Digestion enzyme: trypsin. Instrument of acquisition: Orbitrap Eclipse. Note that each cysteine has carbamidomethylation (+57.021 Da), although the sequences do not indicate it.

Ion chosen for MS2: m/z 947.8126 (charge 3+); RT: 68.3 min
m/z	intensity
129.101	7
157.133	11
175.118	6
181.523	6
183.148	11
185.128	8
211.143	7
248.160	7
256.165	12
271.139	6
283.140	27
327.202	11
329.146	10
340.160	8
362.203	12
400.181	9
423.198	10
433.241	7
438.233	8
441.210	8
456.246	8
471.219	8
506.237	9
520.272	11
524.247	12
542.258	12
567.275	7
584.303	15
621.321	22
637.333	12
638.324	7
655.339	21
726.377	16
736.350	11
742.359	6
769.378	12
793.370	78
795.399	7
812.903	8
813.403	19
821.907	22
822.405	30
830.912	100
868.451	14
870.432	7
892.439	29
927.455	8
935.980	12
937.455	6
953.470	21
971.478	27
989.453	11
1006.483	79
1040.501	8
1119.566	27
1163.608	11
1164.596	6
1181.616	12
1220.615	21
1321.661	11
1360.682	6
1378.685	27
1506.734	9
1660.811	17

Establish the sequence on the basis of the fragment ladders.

The precursor, m/z 947.8126 with charge state 3+, has neutral mass 2840.416 Da.

In the y series, reading runs from the C-terminus and begins at water plus a proton (19.018):
y2 248.160: +229.142 = a gap consistent with K + T
y3 362.203: +114.043 = N
y4 433.241: +71.038 = A
y5 520.272: +87.031 = S
y6 621.321: +101.049 = T
y7 736.350: +115.029 = D
y8 793.370: +57.020 = G
y9 892.439: +99.069 = V
y10 1006.483: +114.044 = N
y11 1119.566: +113.083 = L/I
y12 1220.615: +101.049 = T
y13 1321.661: +101.046 = T
y14 1378.685: +57.024 = G
y15 1506.734: +128.049 = Q
y17 1660.811: +154.077 = a gap consistent with G + P
End of the y ladder to MH+: 1180.61 = residues left unassigned

b-ion ladder, read starting at the N-terminus, from a single proton (1.007):
b2 185.128: +184.121 = a gap consistent with A + L/I
b3 256.165: +71.037 = A
b4 327.202: +71.037 = A
b6 584.303: +257.101 = a gap consistent with A + W, or C(+57.02) + P, or E + Q
b7 655.339: +71.036 = A
b8 726.377: +71.038 = A
b9 813.403: +87.026 = S
b10 870.432: +57.029 = G
b11 971.478: +101.046 = T
b13 1181.616: +210.138 = a gap consistent with L/I + P

Putting the steps together: <184.121>AA<257.101>AASGT<210.138><154.077>QGTTLNVGDTSAN<229.142>. This is not a full sequence. Each L may be isoleucine.

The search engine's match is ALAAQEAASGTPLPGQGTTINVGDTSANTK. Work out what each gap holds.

184.121 Da is AL, whose residues add up to 184.121.
257.101 Da is QE, whose residues add up to 257.101.
210.138 Da is PL, whose residues add up to 210.137.
154.077 Da is PG, whose residues add up to 154.074.
229.142 Da is TK, whose residues add up to 229.143.
Calculated mass 2840.415 Da; observed 2840.416 Da.

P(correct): 98%
Peak assignments: 129.101 y1-H2O+, 157.133 a2+, 183.148 PL-CO internal, 185.128 b2+, 211.143 PL internal, 248.160 y2+, 256.165 b3+, 271.139 AAQ internal, 283.140 PGQ internal, 327.202 b4+, 329.146 AQE internal, 340.160 PGQG internal, 362.203 y3+, 400.181 AAQE internal, 433.241 y4+, 438.233 b5-NH3+, 441.210 PGQGT internal, 520.272 y5+, 542.258 PGQGTT internal, 567.275 b6-NH3+, 584.303 b6+, 621.321 y6+, 637.333 b7-H2O+, 655.339 b7+, 726.377 b8+, 736.350 y7+, 793.370 y8+, 795.399 b9-H2O+, 813.403 b9+, 821.907 y17-H2O++, 822.405 y17-NH3++, 830.912 y17++, 870.432 b10+, 892.439 y9+, 927.455 y19-NH3++, 935.980 y19++, 953.470 b11-H2O+, 971.478 b11+, 989.453 y10-NH3+, 1006.483 y10+, 1119.566 y11+, 1163.608 b13-H2O+, 1164.596 b13-NH3+, 1181.616 b13+, 1220.615 y12+, 1321.661 y13+, 1360.682 y14-H2O+, 1378.685 y14+, 1506.734 y15+, 1660.811 y17+